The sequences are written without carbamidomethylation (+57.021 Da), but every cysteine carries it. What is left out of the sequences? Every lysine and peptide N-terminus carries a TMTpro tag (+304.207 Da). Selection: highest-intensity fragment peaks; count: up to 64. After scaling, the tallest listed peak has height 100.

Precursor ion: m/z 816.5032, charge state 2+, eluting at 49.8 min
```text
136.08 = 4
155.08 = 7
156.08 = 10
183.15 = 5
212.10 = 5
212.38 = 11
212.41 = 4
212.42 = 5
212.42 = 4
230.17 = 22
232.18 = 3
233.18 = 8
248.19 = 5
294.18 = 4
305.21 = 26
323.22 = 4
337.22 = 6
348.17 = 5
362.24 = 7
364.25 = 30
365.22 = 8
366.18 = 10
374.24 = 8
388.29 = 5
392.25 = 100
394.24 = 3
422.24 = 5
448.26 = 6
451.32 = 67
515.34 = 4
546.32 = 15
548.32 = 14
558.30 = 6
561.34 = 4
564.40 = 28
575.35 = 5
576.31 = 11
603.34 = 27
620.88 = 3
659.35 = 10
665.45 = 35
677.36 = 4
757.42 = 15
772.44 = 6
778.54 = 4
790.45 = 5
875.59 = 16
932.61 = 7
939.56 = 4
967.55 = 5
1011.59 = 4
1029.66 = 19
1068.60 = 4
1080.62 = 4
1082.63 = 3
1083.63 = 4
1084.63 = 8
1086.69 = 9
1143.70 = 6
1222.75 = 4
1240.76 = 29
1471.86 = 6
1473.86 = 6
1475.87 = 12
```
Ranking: {"SPGGPGPLTLK": "firm, 99%"}
PTMs: only the fixed ones
Elemental formula: C62[13C]14H128N14[15N]4O20
Error: +0.9 ppm
Share of listed intensity explained: 67%
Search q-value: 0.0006
Neutral mass: 1630.992 Da
Order not fixed by the main ion series: none
Marked peaks: y(1) = 451.32; y(2) = 564.40; y(3) = 665.45; y(4) = 778.54; y(5) = 875.59; y(6) = 932.61; y(7) = 1029.66; y(7)++ = 515.34; y(8) = 1086.69; y(9) = 1143.70; y(10) = 1240.76; y(10)++ = 620.88; b(1) = 392.25; b(3) = 546.32; b(4) = 603.34; b(6) = 757.42; b(8) = 967.55; b(9) = 1068.60; y(10)-H2O = 1222.75; a(1) = 364.25; a(4) = 575.35; a(8) = 939.56; int(PG) = 155.08; int(PGG) = 212.10; int(PGPL) = 365.22; int(PGGPG) = 366.18; whole tag = 305.21

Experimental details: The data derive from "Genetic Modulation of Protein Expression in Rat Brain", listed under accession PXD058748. Sample organism: Rattus norvegicus. Sample conditions: material: whole brain. Digest: trypsin. The peptide ions were fragmented by HCD; the mass spectrometer was Orbitrap Fusion.